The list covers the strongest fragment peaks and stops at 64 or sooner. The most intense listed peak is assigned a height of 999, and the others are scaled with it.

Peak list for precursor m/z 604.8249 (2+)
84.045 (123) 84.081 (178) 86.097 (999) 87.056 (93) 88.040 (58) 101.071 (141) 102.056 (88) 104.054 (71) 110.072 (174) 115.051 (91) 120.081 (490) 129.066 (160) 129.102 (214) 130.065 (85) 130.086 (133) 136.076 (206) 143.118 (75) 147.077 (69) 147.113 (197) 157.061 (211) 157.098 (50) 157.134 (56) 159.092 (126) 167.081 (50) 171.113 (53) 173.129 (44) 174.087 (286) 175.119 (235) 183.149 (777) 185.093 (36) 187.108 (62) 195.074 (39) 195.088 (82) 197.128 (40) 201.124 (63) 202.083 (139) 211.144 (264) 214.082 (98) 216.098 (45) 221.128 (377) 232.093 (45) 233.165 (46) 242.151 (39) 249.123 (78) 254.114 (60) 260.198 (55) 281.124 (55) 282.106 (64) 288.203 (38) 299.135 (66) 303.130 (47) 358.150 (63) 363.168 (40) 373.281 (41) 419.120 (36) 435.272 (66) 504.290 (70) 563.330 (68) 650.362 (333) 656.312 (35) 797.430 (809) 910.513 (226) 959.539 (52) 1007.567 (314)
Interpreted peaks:
- 175.12: y1 +R
- 288.20: y2 +I
- 435.27: y3 +F
- 563.33: y4 +Q
- 650.36: y5 +S
- 797.43: y6 +F
- 910.51: y7 +I
- 1007.57: y8 +P
- 504.29: y8²⁺
- 202.08: b2 +NS
- 299.14: b3 +P
- 281.12: b3-H2O
- 282.11: b3-NH3
- 87.06: a1
- 174.09: a2
- 157.10: internal SP-CO
- 167.08: internal SP-H2O
- 183.15: internal PI-CO
- 185.09: internal SP
- 211.14: internal PI
- 216.10: internal SQ
- 363.17: internal FSQ
- 84.05: immonium Q-NH3
- 86.10: immonium L/I
- 101.07: immonium Q
- 120.08: immonium F
Assignment: NSPIFSQFIR
Confidence: very high
Lower-ranked matches: n/a
Monoisotopic mass: 1207.6350 Da; Mass error: +0.2 ppm; Explained intensity: 62%; Backbone bonds with an ion: 8 of 9; Neutral mass: 1207.635 Da; Order not shown by the fragments: N1-S2

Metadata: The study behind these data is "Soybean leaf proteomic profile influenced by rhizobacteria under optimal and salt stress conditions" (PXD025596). Species of origin: Glycine max. Digestion: trypsin. The mass spectrometer was Q Exactive HF.